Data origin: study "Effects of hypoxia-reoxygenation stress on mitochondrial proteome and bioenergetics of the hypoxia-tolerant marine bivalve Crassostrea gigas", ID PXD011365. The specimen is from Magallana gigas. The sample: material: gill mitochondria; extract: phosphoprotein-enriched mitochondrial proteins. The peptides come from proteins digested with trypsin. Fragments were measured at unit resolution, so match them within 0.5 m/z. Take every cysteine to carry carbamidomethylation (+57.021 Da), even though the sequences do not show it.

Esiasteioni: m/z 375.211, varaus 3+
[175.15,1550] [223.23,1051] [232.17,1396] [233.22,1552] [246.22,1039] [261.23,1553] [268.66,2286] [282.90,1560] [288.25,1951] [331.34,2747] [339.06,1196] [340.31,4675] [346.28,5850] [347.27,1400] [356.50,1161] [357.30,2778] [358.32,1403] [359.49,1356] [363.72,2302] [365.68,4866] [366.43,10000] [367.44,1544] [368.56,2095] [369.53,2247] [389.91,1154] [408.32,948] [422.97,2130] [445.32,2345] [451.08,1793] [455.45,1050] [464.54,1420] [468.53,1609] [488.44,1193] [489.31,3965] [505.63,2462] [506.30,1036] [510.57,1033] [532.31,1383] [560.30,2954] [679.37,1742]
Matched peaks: 175.15 [y_1]; 232.17 [y_2]; 282.90 [b_5²⁺]; 340.31 [b_6²⁺]; 346.28 [y_3]; 369.53 [precursor-H2O³⁺]; 389.91 [b_7²⁺]; 445.32 [y_4]; 455.45 [y_8²⁺]; 560.30 [y_5]; 679.37 [b_6]
First choice: LTHVLDVNGR (confidence 99%)
Formula: C48H82N16O15 | Monoisotopic mass: 1122.6146 Da | Explained intensity: 30% | Bonds covered: 6 of 9 | Source protein: Phosphoinositide phospholipase C (CGI_10010711, K1PR23) | Residues: 100-109 | Observed mass: 1122.611 Da